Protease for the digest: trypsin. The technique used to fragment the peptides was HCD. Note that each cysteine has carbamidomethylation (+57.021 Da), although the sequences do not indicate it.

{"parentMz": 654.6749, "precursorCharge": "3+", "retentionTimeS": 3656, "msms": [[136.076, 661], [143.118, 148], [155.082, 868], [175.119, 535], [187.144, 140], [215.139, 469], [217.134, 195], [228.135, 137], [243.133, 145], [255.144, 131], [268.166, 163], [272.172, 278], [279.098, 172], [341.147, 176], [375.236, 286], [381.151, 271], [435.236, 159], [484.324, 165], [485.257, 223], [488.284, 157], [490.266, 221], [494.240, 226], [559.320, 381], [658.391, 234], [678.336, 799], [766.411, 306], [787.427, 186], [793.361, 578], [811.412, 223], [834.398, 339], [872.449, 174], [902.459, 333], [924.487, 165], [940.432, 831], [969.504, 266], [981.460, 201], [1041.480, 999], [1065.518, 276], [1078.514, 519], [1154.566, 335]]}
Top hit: NEHILFGLNGTIYDVTR - confident
PTMs: none; Formula: C88H136N24O27; Monoisotopic mass: 1961.0007 Da; Mass error: +1.1 ppm; Intensity explained: 22%; Residues the ladder does not order: N1-H3, L5-G7, N9-T11, I12-Y13, V15-T16
Fragment matches: y1 175.119, y3 375.236, y4 490.266, y6 766.411, b3 381.151, b4 494.240, b7 811.412, b8 924.487, Imm-Y 136.076
Probably co-isolated: GPLTFDGWYPR [z=2] - b2 155.082, b3 268.166, y2 272.172, y3 435.236, y5 678.336, y6 793.361, y7 940.432, y8 1041.480, y9 1154.566